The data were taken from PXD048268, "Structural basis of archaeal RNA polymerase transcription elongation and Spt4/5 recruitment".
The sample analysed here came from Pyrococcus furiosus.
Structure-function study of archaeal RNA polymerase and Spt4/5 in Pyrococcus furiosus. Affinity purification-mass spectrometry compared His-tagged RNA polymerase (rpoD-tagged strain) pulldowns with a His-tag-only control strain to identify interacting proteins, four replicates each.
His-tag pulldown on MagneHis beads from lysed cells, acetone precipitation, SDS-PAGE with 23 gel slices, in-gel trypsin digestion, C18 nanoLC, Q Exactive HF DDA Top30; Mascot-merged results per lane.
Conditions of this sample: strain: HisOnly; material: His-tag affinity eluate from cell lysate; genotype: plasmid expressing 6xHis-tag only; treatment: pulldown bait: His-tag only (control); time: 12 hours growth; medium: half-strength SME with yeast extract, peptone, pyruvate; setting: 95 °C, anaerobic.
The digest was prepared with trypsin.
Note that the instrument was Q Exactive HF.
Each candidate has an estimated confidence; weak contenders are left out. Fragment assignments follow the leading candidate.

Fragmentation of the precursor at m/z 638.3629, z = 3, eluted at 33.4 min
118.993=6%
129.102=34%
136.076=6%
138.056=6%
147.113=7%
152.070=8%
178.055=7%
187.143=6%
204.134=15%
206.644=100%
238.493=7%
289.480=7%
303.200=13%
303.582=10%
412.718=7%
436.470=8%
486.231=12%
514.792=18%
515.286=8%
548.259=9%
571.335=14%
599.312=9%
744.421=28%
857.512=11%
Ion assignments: 147.113: y1; 204.134: y2; 303.200: y3; 744.421: y8; 857.512: y9; 486.231: b4; 599.312: b5; 129.102: y1-H2O; 412.718: b7-H2O^2+
Top hit: ERAELKDTILGEGVVVGK (fairly high)
PTMs: none
Chemical formula: C83H145N23O28
Calculated monoisotopic mass: 1912.0629 Da
Bonds covered: 7 of 17
Neutral mass: 1912.067 Da
Residues the ladder does not order: E1-E4, K6-I9, G11-V15